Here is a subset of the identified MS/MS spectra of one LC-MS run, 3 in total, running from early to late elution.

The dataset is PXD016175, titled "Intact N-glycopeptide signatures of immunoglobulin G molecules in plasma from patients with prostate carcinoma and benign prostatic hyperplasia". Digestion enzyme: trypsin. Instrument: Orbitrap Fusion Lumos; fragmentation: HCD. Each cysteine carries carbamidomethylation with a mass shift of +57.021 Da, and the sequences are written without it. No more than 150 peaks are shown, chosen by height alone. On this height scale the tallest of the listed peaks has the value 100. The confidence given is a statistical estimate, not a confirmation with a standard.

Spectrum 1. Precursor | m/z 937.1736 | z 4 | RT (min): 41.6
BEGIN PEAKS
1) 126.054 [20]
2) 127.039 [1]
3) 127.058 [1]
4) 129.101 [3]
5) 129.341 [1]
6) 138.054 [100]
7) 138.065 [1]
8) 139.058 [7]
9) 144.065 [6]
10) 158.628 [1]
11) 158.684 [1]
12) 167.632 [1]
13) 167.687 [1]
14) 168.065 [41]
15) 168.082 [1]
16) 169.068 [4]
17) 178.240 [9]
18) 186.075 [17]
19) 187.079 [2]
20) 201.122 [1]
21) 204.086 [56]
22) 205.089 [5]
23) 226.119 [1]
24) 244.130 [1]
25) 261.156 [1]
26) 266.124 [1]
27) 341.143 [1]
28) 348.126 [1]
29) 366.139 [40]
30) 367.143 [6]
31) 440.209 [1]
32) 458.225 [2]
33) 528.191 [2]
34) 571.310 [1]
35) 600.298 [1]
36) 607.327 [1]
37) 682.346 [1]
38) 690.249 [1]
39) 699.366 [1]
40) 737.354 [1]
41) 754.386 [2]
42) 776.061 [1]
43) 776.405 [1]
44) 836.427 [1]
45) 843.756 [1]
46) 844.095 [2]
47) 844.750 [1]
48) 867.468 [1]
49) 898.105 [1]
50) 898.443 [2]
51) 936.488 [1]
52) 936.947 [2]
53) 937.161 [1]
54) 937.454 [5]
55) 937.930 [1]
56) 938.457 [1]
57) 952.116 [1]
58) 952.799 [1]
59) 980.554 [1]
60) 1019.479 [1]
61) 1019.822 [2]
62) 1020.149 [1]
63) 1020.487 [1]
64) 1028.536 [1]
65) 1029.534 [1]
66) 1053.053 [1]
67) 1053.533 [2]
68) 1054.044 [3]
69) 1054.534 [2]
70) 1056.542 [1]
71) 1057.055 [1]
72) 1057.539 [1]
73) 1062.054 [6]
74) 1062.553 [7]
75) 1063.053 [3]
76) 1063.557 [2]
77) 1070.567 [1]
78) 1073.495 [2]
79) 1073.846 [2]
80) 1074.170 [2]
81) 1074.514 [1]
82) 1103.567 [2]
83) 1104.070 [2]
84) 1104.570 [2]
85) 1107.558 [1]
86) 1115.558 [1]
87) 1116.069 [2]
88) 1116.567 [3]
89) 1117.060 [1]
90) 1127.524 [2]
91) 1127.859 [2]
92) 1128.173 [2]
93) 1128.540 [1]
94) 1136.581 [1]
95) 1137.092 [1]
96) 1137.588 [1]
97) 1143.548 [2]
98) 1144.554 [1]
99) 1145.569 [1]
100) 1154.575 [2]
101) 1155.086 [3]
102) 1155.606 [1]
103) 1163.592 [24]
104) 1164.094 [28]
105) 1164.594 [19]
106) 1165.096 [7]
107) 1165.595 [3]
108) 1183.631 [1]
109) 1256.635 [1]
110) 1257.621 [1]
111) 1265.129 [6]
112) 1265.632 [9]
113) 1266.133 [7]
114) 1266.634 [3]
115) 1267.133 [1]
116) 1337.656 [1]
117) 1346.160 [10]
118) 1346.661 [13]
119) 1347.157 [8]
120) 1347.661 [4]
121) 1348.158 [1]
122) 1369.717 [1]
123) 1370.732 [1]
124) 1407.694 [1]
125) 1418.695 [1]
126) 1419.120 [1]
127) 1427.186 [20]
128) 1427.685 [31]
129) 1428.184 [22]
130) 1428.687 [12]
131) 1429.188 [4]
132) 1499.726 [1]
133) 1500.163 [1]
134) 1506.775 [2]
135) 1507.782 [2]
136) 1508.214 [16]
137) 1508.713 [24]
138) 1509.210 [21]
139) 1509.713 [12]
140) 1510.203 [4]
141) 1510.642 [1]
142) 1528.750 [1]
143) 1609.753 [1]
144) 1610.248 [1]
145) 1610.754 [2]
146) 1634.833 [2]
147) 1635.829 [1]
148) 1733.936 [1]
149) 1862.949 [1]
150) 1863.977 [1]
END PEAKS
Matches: {"VDKDLQSLEDILHQVEN[Glycan:HexNAc4Hex5]K": 0.90}
Observed mass: 3744.665 Da
Assignments: y(1)-H2O = 129.101, ox HexNAc fragment = 138.054, ox HexNAc fragment 13C = 139.058, ox HexNAc fragment = 144.065, ox HexNAc-2H2O = 168.065, ox HexNAc-2H2O 13C = 169.068, ox HexNAc-H2O = 186.075, ox HexNAc-H2O 13C = 187.079, internal-SL = 201.122, ox HexNAc = 204.086, ox HexNAc 13C = 205.089, internal-DK = 244.130, y(2) = 261.156, internal-HQ = 266.124, ox HexHexNAc = 366.139, ox HexHexNAc 13C = 367.143, b(4)-H2O = 440.209, b(4) = 458.225, ox Hex2HexNAc = 528.191, b(5) = 571.310, y(5)-NH3 = 600.298, b(6) = 699.366, y(6) = 754.386, Y1³⁺ = 776.061, y(7) = 867.468, b(9) = 1028.536, b(9) 13C = 1029.534, Y0²⁺ = 1062.054, Y0²⁺ 13C = 1062.553, Y0²⁺ 13C2 = 1063.053, Y0²⁺ 13C3 = 1063.557, a(10) = 1115.558, b(10) = 1143.548, b(10) 13C = 1144.554, Y1²⁺ = 1163.592, Y1²⁺ 13C = 1164.094, Y1²⁺ 13C2 = 1164.594, Y1²⁺ 13C3 = 1165.096, b(11) = 1256.635, Y2²⁺ = 1265.129, Y2²⁺ 13C = 1265.632, Y2²⁺ 13C2 = 1266.133, Y2²⁺ 13C3 = 1266.634, Y3²⁺ = 1346.160, Y3²⁺ 13C = 1346.661, Y3²⁺ 13C2 = 1347.157, Y3²⁺ 13C3 = 1347.661, b(12) = 1369.717, y(12)-NH3 = 1407.694, Y4²⁺ = 1427.186, Y4²⁺ 13C = 1427.685, Y4²⁺ 13C2 = 1428.184, Y4²⁺ 13C3 = 1428.687, b(13) = 1506.775, b(13) 13C = 1507.782, Y5²⁺ = 1508.214, Y5²⁺ 13C = 1508.713, Y5²⁺ 13C2 = 1509.210, Y5²⁺ 13C3 = 1509.713, b(14) = 1634.833, b(14) 13C = 1635.829

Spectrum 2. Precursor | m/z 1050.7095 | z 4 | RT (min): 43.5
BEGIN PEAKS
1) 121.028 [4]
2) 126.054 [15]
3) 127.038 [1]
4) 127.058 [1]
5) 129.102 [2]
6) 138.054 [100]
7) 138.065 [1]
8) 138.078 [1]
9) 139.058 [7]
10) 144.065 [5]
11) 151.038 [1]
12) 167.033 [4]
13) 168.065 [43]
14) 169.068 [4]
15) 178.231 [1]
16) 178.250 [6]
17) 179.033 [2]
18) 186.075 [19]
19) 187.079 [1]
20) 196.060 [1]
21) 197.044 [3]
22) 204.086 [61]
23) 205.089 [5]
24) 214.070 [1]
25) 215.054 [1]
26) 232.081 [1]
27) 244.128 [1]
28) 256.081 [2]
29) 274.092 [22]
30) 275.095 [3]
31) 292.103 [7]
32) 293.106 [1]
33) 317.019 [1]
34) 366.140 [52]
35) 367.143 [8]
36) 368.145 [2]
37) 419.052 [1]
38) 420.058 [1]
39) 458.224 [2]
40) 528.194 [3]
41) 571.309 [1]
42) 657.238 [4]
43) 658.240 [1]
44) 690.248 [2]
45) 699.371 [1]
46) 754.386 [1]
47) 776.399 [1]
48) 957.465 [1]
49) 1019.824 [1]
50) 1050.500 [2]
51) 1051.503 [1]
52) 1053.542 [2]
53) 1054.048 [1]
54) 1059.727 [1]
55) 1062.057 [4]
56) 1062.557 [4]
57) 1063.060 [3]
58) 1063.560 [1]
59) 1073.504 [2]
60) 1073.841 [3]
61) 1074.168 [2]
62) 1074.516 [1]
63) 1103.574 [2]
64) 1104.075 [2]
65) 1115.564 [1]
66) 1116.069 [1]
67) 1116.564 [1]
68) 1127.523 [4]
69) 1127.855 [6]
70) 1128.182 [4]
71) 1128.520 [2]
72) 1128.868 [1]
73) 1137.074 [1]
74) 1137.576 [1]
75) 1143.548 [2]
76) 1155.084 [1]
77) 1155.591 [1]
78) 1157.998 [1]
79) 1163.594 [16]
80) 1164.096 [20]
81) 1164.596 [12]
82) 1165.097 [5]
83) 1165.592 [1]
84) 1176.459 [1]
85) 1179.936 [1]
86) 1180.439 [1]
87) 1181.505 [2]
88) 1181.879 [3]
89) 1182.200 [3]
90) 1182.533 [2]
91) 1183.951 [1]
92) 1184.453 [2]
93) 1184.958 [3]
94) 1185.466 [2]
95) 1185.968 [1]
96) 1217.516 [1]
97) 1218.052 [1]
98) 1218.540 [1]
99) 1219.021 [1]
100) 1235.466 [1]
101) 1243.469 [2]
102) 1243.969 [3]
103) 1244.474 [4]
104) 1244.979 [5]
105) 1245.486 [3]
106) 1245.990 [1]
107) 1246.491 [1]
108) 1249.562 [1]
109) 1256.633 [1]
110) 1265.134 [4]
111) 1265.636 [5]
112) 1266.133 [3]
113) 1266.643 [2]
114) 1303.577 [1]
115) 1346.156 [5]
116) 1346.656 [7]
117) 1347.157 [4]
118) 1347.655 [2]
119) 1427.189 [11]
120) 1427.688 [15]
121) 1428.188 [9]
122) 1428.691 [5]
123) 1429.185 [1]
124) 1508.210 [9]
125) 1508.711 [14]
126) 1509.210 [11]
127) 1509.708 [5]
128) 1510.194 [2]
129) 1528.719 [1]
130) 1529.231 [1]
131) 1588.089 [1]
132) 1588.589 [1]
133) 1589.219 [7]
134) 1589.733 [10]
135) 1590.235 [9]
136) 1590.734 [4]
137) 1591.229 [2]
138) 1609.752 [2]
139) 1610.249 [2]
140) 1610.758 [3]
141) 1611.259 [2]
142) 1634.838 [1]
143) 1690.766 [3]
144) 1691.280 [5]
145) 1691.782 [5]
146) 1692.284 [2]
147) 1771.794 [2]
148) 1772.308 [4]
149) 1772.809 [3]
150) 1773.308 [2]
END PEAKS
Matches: {"VDKDLQSLEDILHQVEN[Glycan:HexNAc4Hex6NeuAc1]K as its M+1 isotope": 0.90}
Observed mass: 4198.809 Da (M+1 peak)
Assignments: y(1)-H2O = 129.102, ox HexNAc fragment = 138.054, ox HexNAc fragment 13C = 139.058, ox HexNAc fragment = 144.065, ox HexNAc-2H2O = 168.065, ox HexNAc-2H2O 13C = 169.068, ox HexNAc-H2O = 186.075, ox HexNAc-H2O 13C = 187.079, ox HexNAc = 204.086, ox HexNAc 13C = 205.089, y(2)-NH3 = 244.128, ox NeuAc-H2O = 274.092, ox NeuAc-H2O 13C = 275.095, ox NeuAc = 292.103, ox NeuAc 13C = 293.106, ox HexHexNAc = 366.140, ox HexHexNAc 13C = 367.143, ox HexHexNAc 13C2 = 368.145, b(4) = 458.224, ox Hex2HexNAc = 528.194, b(5) = 571.309, ox HexHexNAcNeuAc = 657.238, ox HexHexNAcNeuAc 13C = 658.240, b(6) = 699.371, y(6) = 754.386, Y0²⁺ = 1062.057, Y0²⁺ 13C = 1062.557, Y0²⁺ 13C2 = 1063.060, Y0²⁺ 13C3 = 1063.560, a(10) = 1115.564, a(10) 13C = 1116.564, b(10) = 1143.548, Y1²⁺ = 1163.594, Y1²⁺ 13C = 1164.096, Y1²⁺ 13C2 = 1164.596, Y1²⁺ 13C3 = 1165.097, b(11) = 1256.633, Y2²⁺ = 1265.134, Y2²⁺ 13C = 1265.636, Y2²⁺ 13C2 = 1266.133, Y2²⁺ 13C3 = 1266.643, Y3²⁺ = 1346.156, Y3²⁺ 13C = 1346.656, Y3²⁺ 13C2 = 1347.157, Y3²⁺ 13C3 = 1347.655, Y4²⁺ = 1427.189, Y4²⁺ 13C = 1427.688, Y4²⁺ 13C2 = 1428.188, Y4²⁺ 13C3 = 1428.691, Y5²⁺ = 1508.210, Y5²⁺ 13C = 1508.711, Y5²⁺ 13C2 = 1509.210, Y5²⁺ 13C3 = 1509.708

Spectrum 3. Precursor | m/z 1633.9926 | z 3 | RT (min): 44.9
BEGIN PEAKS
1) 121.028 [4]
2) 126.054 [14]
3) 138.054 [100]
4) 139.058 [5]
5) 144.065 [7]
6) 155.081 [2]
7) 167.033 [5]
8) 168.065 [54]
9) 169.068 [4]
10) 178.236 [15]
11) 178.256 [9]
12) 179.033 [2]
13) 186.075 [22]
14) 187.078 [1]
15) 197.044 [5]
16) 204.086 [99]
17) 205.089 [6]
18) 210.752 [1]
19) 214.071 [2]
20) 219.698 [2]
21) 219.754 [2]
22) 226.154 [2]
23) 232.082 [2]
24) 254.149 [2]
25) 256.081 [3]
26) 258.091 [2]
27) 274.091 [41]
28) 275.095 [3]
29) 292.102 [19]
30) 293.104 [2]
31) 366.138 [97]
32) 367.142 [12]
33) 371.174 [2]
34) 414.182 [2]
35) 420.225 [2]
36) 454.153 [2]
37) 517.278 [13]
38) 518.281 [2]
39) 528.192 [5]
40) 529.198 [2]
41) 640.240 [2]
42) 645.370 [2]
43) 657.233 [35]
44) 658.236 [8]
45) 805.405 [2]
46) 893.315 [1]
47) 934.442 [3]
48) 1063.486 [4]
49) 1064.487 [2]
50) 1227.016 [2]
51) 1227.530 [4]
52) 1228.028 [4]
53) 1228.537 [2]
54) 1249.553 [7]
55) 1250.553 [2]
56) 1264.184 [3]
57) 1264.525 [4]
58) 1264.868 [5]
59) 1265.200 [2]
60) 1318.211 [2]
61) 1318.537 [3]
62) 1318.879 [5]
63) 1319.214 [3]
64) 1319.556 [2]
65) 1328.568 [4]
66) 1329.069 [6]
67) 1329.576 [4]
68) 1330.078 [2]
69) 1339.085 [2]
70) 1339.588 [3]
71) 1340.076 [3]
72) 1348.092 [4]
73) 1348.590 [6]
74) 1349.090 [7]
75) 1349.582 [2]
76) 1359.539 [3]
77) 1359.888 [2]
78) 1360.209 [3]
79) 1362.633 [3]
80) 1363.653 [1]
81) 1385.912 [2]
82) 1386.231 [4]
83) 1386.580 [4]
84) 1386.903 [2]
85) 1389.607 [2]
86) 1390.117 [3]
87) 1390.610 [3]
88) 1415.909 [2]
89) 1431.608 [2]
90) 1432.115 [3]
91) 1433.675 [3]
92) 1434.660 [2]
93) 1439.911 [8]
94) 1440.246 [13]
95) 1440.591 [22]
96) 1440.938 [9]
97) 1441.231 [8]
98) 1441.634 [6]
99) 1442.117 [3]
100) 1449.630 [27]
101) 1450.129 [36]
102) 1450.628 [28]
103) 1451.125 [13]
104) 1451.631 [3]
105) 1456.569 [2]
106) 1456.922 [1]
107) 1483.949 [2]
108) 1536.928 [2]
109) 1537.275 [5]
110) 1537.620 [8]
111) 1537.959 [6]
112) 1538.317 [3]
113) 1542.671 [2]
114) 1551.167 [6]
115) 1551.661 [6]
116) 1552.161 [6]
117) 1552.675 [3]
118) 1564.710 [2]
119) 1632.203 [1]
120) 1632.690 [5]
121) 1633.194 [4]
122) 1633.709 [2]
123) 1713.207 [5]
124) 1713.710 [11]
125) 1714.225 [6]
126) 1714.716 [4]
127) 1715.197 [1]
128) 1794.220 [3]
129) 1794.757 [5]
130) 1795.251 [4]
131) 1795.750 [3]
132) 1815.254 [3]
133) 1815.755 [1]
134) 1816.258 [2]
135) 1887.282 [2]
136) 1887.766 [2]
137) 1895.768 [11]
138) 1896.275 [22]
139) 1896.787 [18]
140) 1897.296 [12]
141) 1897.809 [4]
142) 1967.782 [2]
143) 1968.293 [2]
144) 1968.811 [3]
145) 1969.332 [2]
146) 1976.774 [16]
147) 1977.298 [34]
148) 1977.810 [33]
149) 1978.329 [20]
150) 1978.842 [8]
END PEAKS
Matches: {"ELPGVCN[Glycan:HexNAc4Hex5NeuAc2]ETMMALWEECKPCLK": 0.90}
Observed mass: 4898.956 Da
Assignments: ox HexNAc fragment = 138.054, ox HexNAc fragment 13C = 139.058, ox HexNAc fragment = 144.065, internal-PG = 155.081, ox HexNAc-2H2O = 168.065, ox HexNAc-2H2O 13C = 169.068, ox HexNAc-H2O = 186.075, ox HexNAc-H2O 13C = 187.078, ox HexNAc = 204.086, ox HexNAc 13C = 205.089, internal-KP = 226.154, internal-PGV = 254.149, internal-PC = 258.091, ox NeuAc-H2O = 274.091, ox NeuAc-H2O 13C = 275.095, ox NeuAc = 292.102, ox NeuAc 13C = 293.104, ox HexHexNAc = 366.138, ox HexHexNAc 13C = 367.142, internal-PCL = 371.174, y(3) = 420.225, y(4) = 517.278, y(4) 13C = 518.281, ox Hex2HexNAc = 528.192, ox Hex2HexNAc 13C = 529.198, y(5) = 645.370, ox HexHexNAcNeuAc = 657.233, ox HexHexNAcNeuAc 13C = 658.236, y(6) = 805.405, y(7) = 934.442, y(8) = 1063.486, y(8) 13C = 1064.487, y(9) = 1249.553, y(9) 13C = 1250.553, Y0²⁺ = 1348.092, Y0²⁺ 13C = 1348.590, Y0²⁺ 13C2 = 1349.090, Y0²⁺ 13C3 = 1349.582, y(10) = 1362.633, y(11) = 1433.675, Y1²⁺ = 1449.630, Y1²⁺ 13C = 1450.129, Y1²⁺ 13C2 = 1450.628, Y1²⁺ 13C3 = 1451.125, Y2²⁺ = 1551.167, Y2²⁺ 13C = 1551.661, Y2²⁺ 13C2 = 1552.161, Y2²⁺ 13C3 = 1552.675, y(12) = 1564.710, Y3²⁺ = 1632.203, Y4²⁺ = 1713.207, Y4²⁺ 13C = 1713.710, Y4²⁺ 13C2 = 1714.225, Y4²⁺ 13C3 = 1714.716